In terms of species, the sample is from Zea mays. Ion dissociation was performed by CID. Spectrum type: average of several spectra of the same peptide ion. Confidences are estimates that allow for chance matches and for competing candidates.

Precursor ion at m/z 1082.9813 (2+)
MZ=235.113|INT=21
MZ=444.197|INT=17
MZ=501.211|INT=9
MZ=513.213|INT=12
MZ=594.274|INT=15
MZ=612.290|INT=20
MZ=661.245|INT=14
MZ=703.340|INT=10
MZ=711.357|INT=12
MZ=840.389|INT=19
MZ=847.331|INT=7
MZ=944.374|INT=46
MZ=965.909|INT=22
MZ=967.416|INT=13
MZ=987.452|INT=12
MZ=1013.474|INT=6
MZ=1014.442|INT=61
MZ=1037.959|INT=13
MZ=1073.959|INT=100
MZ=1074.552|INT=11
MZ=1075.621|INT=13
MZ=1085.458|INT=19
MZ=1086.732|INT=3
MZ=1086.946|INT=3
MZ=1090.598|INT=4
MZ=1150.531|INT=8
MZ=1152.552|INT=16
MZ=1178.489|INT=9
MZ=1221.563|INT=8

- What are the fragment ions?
  444.197 y3; 501.211 y4; 661.245 y5; 847.331 y6; 944.374 y7; 1178.489 y9; 965.909 y15 2+; 1014.442 y16 2+; 235.113 b2; 513.213 b4; 612.290 b5; 711.357 b6; 840.389 b7; 987.452 b8; 1150.531 b9; 1221.563 b10; 594.274 b5-H2O; 1073.959 parent-H2O 2+; 703.340 int(PFMVVE)

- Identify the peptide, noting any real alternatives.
  HPFMVVEFYAPWC(cam)GHC(cam)K - 0.99

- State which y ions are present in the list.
  y3, y4, y5, y6, y7, y9, y15 and y16.

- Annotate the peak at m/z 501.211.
  The peak at m/z 501.211 is the ion y4, which here means the last 4 residues (GHCK), charge 1+.

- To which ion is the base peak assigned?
  At m/z 1073.959 the ion is parent-H2O 2+, which denotes the whole peptide after loss of water.

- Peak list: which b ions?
  b2, b4, b5, b6, b7, b8, b9 and b10.